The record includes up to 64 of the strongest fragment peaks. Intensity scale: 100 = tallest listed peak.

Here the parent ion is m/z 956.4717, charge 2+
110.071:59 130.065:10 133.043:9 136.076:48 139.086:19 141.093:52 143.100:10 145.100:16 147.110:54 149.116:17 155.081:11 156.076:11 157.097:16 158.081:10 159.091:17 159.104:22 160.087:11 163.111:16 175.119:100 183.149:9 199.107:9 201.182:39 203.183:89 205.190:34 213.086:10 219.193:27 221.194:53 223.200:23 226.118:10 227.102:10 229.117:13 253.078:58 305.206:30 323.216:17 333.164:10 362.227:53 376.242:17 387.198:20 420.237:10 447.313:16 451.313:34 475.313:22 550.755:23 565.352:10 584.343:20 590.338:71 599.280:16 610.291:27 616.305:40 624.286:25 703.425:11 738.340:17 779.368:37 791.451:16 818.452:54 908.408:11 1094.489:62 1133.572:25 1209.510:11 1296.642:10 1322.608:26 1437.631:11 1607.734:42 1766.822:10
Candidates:
1. [+304.2054]-GLDLDWEYPGATDR [0.99]
Theoretical neutral mass: 1910.9317 Da; Error: -1.5 ppm; Explained intensity: 37%; Precursor neutral mass: 1910.929 Da; Stretches of unproven order: P9-D13
Ion assignments:
ion	m/z
y1	175.12
y6	616.31
y7	779.37
y8	908.41
y9	1094.49
y10	1209.51
y11	1322.61
y12	1437.63
b1	362.23
b2	475.31
b3	590.34
b4	703.43
b5	818.45
b7	1133.57
b8	1296.64
y6-NH3	599.28
int PGA	226.12
imm Y	136.08
imm W	159.09

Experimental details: Organism of origin: Penaeus vannamei. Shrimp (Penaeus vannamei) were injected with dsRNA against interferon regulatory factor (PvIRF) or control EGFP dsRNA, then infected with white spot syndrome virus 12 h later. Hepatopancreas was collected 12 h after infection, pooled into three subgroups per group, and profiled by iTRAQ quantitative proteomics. Sample conditions: material: hepatopancreas; treatment: white spot syndrome virus infection; time: 12 h post infection. Proteolysis: trypsin. Instrument used: Q Exactive HF.